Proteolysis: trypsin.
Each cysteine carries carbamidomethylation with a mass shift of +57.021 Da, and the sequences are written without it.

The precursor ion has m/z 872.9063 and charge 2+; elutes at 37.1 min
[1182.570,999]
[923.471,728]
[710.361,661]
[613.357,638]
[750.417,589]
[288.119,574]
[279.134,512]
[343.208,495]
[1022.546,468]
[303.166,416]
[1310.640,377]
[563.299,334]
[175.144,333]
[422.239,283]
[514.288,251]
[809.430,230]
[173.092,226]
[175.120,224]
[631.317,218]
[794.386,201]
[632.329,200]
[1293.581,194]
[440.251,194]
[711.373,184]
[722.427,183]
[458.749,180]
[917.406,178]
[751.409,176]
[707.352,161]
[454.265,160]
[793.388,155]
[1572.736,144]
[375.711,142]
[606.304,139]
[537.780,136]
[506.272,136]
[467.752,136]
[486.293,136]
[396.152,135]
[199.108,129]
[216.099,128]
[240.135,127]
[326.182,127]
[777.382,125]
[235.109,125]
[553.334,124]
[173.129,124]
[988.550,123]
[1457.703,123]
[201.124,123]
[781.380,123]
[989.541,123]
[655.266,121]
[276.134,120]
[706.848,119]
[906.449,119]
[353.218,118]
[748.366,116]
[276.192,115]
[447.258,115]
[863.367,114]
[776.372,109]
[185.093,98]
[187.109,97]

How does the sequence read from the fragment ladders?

For the precursor at m/z 872.9063 in charge state 2+, the neutral mass is 1743.798 Da.

y ions in order from the C-terminus, measured from water plus a proton (19.018):
y1 175.120: +156.102 = R
y3 343.208: +168.088 = possibly A + P
y4 506.272: +163.064 = Y
y5 563.299: +57.027 = G
y6 710.361: +147.062 = F
y7 809.430: +99.069 = V
y8 923.471: +114.041 = N
y9 1022.546: +99.075 = V
y10 1182.570: +160.024 = C(+57.02)
y11 1310.640: +128.070 = Q
y12 1457.703: +147.063 = F
y13 1572.736: +115.033 = D
Last y ion to whole peptide (MH+): 172.07 = possibly A + T

Starting from a proton (1.007), the b series reads from the N-terminus:
b2 173.092: +172.085 = possibly A + T
b3 288.119: +115.027 = D

These singly charged ions give only part of the sequence: [172.085]DFQCVNVFGY[168.088]R.

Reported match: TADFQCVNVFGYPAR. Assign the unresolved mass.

TA accounts for the 172.085 gap (calc. 172.085).
PA accounts for the 168.088 gap (calc. 168.090).
The whole peptide comes to 1743.804 Da, against 1743.798 measured.

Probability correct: 99%
Fragment annotation: y1+ = 175.120, y3+ = 343.208, y4+ = 506.272, y5+ = 563.299, y6+ = 710.361, y7+ = 809.430, y8+ = 923.471, y9+ = 1022.546, y10+ = 1182.570, y11+ = 1310.640, y12+ = 1457.703, y13+ = 1572.736, b2+ = 173.092, b3+ = 288.119, y3-NH3+ = 326.182, y8-NH3+ = 906.449, internal FQ = 276.134